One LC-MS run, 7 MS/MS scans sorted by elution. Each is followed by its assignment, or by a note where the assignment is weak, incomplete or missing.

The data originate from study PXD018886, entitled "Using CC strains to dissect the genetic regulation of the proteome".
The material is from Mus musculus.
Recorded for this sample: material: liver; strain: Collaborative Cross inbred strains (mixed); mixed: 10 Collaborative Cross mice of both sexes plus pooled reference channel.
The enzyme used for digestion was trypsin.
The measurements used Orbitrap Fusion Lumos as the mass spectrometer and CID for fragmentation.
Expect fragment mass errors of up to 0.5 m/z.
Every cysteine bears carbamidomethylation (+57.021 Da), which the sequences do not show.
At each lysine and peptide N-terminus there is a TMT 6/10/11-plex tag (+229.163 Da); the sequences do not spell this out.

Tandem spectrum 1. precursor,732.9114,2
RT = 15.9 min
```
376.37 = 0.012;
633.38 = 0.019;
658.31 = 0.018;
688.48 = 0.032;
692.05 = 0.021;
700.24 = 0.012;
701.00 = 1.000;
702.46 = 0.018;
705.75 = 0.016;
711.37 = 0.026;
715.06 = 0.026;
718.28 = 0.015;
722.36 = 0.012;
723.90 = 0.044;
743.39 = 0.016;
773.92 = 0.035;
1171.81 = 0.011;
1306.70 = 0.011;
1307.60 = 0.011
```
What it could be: {"PSSLEQM(ox)AK": "about even"}
Matched peaks: 723.90 (precursor-H2O++), 743.39 (b5+)

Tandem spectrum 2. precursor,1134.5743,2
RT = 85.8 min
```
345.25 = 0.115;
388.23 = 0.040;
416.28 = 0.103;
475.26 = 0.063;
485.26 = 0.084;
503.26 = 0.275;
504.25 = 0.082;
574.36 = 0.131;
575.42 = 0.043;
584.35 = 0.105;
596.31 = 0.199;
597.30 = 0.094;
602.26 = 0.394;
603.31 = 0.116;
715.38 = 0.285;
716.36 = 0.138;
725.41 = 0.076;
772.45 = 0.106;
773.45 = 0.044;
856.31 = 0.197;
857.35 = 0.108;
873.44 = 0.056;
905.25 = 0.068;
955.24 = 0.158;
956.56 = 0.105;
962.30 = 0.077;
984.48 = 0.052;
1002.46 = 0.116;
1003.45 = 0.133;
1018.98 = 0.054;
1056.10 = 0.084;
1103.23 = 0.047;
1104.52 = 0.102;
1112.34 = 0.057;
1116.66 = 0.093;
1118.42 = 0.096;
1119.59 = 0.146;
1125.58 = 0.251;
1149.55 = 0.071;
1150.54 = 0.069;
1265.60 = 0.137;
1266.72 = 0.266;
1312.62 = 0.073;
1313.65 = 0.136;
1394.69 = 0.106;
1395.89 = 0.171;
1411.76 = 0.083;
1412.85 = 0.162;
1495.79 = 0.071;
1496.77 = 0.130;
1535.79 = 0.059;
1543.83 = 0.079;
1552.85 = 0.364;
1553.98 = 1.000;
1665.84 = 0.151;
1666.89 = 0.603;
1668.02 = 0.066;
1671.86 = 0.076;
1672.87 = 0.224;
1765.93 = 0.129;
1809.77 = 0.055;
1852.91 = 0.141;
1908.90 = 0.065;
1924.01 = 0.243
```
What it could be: {"DASVIGTEFYVMEHVQGR selected as M+1": "almost certain"}
Modified residues: only the fixed ones
Intensity explained: 49%
Organism: Mus musculus
Matched peaks: 602.26 (b4+), 1552.85 (y13+), 715.38 (b5+), 503.26 (b3+), 596.31 (y5+), 856.31 (y7+), 955.24 (y8+), 1665.84 (y14+), 716.36 (b5+ iso1), 1265.60 (y10+), 574.36 (a4+), 603.31 (b4+ iso1), 1002.46 (b8+), 345.25 (b1+), 857.35 (y7+ iso1), 772.45 (b6+), 1394.69 (y11+), 584.35 (b4-H2O+), 416.28 (b2+), 1118.42 (y9+), 597.30 (y5+ iso1), 485.26 (b3-H2O+), 1411.76 (b11+), 504.25 (b3+ iso1), 962.30 (y17++), 1671.86 (b13+), 725.41 (y6+), 1312.62 (b10+), 1149.55 (b9+), 1495.79 (y12+), 475.26 (a3+), 1535.79 (y13-NH3+), 873.44 (b7+), 984.48 (b8-H2O+), 773.45 (b6+ iso1), 388.23 (a2+)

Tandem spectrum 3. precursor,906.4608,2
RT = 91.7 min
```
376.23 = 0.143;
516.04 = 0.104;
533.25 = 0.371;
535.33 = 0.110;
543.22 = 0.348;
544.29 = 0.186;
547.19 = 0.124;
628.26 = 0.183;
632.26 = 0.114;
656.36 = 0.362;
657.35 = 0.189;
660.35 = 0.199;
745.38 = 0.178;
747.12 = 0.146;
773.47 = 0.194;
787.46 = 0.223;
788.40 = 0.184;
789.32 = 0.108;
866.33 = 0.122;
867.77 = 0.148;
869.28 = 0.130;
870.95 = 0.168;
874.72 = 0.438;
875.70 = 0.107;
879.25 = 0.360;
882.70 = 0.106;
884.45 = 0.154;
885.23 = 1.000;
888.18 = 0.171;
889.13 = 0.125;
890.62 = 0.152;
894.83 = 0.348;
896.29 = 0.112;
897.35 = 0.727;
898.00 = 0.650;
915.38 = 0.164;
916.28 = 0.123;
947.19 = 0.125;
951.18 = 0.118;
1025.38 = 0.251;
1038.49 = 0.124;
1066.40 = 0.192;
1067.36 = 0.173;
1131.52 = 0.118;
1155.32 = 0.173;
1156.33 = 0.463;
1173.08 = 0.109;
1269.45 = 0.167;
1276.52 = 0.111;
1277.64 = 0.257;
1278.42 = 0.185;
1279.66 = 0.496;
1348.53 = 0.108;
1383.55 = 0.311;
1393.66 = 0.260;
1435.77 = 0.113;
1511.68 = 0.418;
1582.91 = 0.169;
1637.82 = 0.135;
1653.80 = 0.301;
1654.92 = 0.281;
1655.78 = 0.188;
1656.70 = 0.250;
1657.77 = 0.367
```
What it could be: {"AQNIMQ(deam)SFENPFR": "about even", "AQNIMQSFEN(deam)PFR": "less likely"}
Matched peaks under the best match: 897.35 (precursor-H2O++), 1279.66 (b9+), 1156.33 (y9+), 1511.68 (y12+), 533.25 (y4+), 656.36 (b4+), 543.22 (b3+), 1383.55 (y11+), 1393.66 (b10+), 1025.38 (y8+), 787.46 (b5+), 657.35 (b4+ iso1), 628.26 (a4+), 1269.45 (y10+), 1637.82 (b12+), 896.29 (y7+)

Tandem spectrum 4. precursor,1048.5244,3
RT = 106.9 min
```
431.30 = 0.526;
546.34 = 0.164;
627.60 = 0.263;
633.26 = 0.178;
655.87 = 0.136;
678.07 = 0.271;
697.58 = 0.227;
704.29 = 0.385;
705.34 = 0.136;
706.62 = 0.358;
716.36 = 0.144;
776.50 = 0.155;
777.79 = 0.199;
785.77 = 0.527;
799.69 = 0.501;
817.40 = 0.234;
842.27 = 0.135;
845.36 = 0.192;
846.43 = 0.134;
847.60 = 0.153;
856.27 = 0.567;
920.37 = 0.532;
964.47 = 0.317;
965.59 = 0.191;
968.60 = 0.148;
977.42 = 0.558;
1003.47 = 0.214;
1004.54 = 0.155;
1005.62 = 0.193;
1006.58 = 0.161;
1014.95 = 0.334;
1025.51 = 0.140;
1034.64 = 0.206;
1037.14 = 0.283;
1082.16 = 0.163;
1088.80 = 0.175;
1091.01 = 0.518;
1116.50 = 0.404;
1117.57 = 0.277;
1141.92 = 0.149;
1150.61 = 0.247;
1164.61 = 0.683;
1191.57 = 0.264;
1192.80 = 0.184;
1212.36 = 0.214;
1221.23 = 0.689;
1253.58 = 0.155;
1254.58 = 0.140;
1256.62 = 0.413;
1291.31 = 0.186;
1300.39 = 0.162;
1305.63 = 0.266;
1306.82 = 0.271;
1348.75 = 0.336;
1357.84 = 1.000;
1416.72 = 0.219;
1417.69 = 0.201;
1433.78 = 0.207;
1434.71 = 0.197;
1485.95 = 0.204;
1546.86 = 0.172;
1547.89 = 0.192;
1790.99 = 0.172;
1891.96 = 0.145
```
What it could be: {"DLEEETGLHTGWIQNGGLFIASN(deam)QQR": "more likely than not", "DLEEETGLHTGWIQNGGLFIASNQQ(deam)R": "less likely", "DLEEETGLHTGWIQNGGLFIASNQ(deam)QR": "less likely"}
The site of the modification is ambiguous.
Organism: Mus musculus
Matched peaks under the best match: 856.27 (b13++), 977.42 (b15++), 920.37 (b14++), 431.30 (y3+), 1091.01 (b18++), 799.69 (b12++), 1256.62 (b21++), 1116.50 (b8+), 704.29 (y6+), 706.62 (b11++), 1014.95 (y18++), 964.47 (y8+), 1306.82 (y12+ iso1), 678.07 (b10++), 1305.63 (y12+), 1191.57 (y11+), 627.60 (b9++), 817.40 (y7+), 1003.47 (b7+), 1433.78 (y13+), 1434.71 (y13+ iso1), 1005.62 (b16++ or y18-H2O++), 1547.89 (y14+ iso1), 845.36 (b5+), 965.59 (y8+ iso1), 633.26 (y5+), 1546.86 (y14+), 546.34 (y4+), 1253.58 (b9+), 1004.54 (b7+ iso1), 716.36 (b4+), 1254.58 (b9+ iso1), 705.34 (y6+ iso1), 846.43 (b5+ iso1)

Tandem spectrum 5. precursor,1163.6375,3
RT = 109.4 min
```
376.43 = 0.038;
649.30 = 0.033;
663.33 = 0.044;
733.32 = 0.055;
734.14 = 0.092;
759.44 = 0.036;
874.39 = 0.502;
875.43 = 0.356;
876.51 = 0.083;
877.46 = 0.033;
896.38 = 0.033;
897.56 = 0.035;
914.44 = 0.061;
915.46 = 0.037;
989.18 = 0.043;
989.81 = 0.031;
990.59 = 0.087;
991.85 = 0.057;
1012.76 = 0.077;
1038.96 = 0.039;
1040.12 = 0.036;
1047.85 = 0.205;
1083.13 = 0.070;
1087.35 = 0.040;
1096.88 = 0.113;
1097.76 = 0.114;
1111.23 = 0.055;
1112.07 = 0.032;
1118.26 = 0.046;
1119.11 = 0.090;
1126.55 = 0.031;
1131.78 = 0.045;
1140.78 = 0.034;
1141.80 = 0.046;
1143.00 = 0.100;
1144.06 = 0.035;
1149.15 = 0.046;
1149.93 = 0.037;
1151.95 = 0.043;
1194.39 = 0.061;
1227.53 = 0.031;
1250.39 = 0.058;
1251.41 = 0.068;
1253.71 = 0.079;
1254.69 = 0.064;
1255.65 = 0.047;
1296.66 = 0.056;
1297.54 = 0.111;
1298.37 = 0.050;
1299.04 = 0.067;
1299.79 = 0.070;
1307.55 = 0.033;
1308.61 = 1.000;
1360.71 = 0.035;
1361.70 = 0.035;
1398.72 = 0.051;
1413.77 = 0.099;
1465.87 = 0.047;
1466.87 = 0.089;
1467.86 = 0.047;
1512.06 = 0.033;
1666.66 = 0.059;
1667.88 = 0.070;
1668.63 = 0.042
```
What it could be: {"IETWHKPDLGTLEN(deam)VHGLDPNTWK": "less likely", "IETWHKPDLGTLENVHGLDPNTWK selected as M+1": "less likely", "IETWHKPDLGTLENVHGLDPN(deam)TWK": "less likely"}
Matched peaks under the best match: 1308.61 (b19++), 874.39 (y5+), 875.43 (y5+ iso1), 1047.85 (b14++), 1096.88 (b15++), 1297.54 (y19++), 1413.77 (b21++), 1253.71 (b6+), 1012.76 (y16++), 1254.69 (b6+ iso1), 1194.39 (b17++), 1296.66 (y9+), 1465.87 (b8+), 663.33 (y3+), 376.43 (y1+), 896.38 (b5+)

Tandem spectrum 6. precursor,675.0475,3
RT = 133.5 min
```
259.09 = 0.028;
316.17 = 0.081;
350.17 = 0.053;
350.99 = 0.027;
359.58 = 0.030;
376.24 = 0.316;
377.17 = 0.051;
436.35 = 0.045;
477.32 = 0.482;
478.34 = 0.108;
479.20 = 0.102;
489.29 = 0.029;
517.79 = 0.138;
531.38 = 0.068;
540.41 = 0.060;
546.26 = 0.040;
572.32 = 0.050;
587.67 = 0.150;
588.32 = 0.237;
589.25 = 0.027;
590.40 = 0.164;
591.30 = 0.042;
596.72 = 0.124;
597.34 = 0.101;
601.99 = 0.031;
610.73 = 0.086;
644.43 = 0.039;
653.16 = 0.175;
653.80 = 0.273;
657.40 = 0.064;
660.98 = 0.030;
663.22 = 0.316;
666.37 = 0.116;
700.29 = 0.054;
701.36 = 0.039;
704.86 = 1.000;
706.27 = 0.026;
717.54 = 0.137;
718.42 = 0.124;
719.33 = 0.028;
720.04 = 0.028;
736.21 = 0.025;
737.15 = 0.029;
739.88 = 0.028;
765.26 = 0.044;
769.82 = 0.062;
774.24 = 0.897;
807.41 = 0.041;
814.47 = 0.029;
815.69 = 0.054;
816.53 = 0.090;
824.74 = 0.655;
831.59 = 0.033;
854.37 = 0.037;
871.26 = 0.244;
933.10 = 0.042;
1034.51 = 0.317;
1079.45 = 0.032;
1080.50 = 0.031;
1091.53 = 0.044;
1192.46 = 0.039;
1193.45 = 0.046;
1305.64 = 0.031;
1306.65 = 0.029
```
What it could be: {"D(-h2o)GFGFADGTLLQLTK": "more likely than not", "DGFGFAD(-h2o)GTLLQLTK": "less likely", "DGFGFADGT(-h2o)LLQLTK": "less likely"}
The site of the modification is ambiguous.
Organism: Mus musculus
Matched peaks under the best match: 774.24 (b13++), 824.74 (b14++), 477.32 (y2+), 376.24 (y1+), 653.80 (b11++), 588.32 (b4+), 590.40 (y3+), 587.67 (b10-H2O++), 717.54 (b12++), 596.72 (b10++), 478.34 (y2+ iso1), 540.41 (b9++), 377.17 (y1+ iso1), 572.32 (y3-H2O+), 591.30 (y3+ iso1), 1192.46 (b10+), 831.59 (y5+), 1079.45 (b9+), 1305.64 (b11+), 1306.65 (b11+ iso1), 814.47 (y5-NH3+), 589.25 (b4+ iso1)

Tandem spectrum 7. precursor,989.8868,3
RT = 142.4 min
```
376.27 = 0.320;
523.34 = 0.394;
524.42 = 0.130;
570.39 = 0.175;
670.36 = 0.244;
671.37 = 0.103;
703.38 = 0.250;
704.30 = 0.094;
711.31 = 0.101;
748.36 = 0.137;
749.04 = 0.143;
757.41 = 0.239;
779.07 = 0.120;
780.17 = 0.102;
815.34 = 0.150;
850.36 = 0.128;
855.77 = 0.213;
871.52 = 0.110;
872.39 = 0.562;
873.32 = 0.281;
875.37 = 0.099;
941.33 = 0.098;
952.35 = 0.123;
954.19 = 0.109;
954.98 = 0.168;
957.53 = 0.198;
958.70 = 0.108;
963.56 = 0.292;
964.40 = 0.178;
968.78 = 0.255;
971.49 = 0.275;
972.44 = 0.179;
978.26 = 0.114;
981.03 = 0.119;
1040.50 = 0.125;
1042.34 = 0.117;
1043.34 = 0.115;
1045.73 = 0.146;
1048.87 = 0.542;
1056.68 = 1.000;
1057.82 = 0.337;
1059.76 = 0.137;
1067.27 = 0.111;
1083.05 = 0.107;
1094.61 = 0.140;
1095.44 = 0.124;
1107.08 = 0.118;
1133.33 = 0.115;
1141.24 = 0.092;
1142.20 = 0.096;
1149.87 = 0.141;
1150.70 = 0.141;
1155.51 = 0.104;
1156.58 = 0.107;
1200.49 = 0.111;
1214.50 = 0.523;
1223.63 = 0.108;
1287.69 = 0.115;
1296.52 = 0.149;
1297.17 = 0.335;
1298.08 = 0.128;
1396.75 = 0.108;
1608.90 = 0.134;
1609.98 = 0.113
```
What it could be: {"IGTSGGIGIAPGSVVITDTAVDSFFK": "almost certain"}
Modified residues: only the fixed ones
Precursor mass error: +0.5 ppm
Intensity explained: 61%
Organism: Mus musculus
Matched peaks: 1056.68 (b10+), 872.39 (y5+), 1048.87 (y18++ or b21++), 1214.50 (b24-H2O++), 523.34 (y2+), 1057.82 (b10+ iso1), 1297.17 (b25++), 376.27 (y1+), 963.56 (b19++), 873.32 (y5+ iso1), 971.49 (y6+), 670.36 (y3+), 757.41 (y4+), 855.77 (b17++), 957.53 (a9+), 972.44 (y6+ iso1), 570.39 (b4-H2O+), 815.34 (b7+), 1149.87 (b23++), 748.36 (b15++), 1608.90 (b16+), 524.42 (y2+ iso1), 1287.69 (b25-H2O++), 1609.98 (b16+ iso1), 1223.63 (b24++), 1396.75 (b14+), 671.37 (y3+ iso1)